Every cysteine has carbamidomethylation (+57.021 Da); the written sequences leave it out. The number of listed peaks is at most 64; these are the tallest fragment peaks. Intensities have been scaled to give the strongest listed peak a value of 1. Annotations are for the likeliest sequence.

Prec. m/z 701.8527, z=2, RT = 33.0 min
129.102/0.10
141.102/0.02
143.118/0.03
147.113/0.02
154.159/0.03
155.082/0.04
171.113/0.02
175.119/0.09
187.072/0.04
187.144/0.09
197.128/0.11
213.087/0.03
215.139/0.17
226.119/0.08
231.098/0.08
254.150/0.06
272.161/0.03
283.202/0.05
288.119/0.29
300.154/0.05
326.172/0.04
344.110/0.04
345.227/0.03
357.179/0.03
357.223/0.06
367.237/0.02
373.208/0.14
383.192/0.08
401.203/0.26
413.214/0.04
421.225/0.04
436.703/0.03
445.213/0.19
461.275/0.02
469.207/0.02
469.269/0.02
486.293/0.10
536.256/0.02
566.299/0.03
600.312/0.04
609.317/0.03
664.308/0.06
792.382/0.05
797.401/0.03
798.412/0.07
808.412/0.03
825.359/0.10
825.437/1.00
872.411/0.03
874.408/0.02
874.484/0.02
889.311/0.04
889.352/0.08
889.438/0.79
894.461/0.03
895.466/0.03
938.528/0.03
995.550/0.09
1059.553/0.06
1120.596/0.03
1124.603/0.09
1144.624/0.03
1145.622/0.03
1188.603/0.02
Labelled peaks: y(1) +R (175.119), y(3) +M[+15.9949]V (421.225), y(4) +D (536.256), y(5) +Q (664.308), y(7)^2 +PQ (445.213), b(2) +IT (215.139), b(4) +EG (401.203), y(3)-CH4SO (357.223), y(5)-CH4SO (600.312), y(7)-CH4SO^2 (413.214), y(7)-NH3^2 (436.703), b(2)-H2O (197.128), b(3)-H2O (326.172), b(4)-H2O (383.192), a(2) (187.144), a(4) (373.208), int TEG (288.119), int EGI (300.154), int PQQD (469.207)
Proposed peptide: ITEGIPQQDM[+15.9949]VR (confidence 0.98)
PTMs: oxidation on M10 | Calculated monoisotopic mass: 1401.6922 Da | Error: -1.0 ppm | Matched intensity: 33% | Bond coverage: 7 of 11 | Protein: Succinate--CoA ligase [ADP/GDP-forming] subunit alpha, mitochondrial (SUCLG1, P53597) | Protein's organism: Homo sapiens | Order not shown by the fragments: I1-T2, E3-G4, P6-Q7, M10-V11

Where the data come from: Species of origin: Homo sapiens. The sample: clinical group: histologically normal; time: fetal; material: gut; extract: basic reversed-phase peptide fractionation; method: basic reversed-phase fractionation, LTQ Orbitrap Elite; fraction: 03. The data were collected using HCD fragmentation.